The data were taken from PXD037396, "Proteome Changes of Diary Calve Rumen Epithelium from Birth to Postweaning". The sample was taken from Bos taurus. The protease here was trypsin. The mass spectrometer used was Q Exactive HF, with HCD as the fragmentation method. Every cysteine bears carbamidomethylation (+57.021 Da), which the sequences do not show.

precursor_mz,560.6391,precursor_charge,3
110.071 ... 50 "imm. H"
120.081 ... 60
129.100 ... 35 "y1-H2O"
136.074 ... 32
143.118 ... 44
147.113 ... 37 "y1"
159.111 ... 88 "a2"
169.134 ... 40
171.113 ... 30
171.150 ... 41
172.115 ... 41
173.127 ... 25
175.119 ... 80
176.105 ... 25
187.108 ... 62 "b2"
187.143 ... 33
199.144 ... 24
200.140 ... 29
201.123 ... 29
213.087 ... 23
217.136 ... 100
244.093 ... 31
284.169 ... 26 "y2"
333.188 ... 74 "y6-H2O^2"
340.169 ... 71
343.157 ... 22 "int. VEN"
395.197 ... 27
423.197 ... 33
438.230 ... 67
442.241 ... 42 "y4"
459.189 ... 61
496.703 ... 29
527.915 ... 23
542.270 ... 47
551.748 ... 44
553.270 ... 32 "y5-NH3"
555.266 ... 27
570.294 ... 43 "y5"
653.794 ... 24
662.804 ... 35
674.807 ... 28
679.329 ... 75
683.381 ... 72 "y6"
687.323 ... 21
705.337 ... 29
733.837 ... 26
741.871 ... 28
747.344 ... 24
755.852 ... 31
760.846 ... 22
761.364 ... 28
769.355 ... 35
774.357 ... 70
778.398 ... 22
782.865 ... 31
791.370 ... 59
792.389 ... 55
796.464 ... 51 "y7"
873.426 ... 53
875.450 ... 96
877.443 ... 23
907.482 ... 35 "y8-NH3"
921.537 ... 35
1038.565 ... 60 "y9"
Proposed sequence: VSVENINQLLQSAHK
Confidence: secure, 99%
Modified residues: none
Chemical formula: C72H122N22O24
Monoisotopic mass: 1678.9002 Da
Precursor mass error: -2.8 ppm
Intensity explained: 27%
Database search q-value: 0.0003
Protein match: Anamorsin (CIAPIN1, Q5EAC7)
Position in protein: 42-56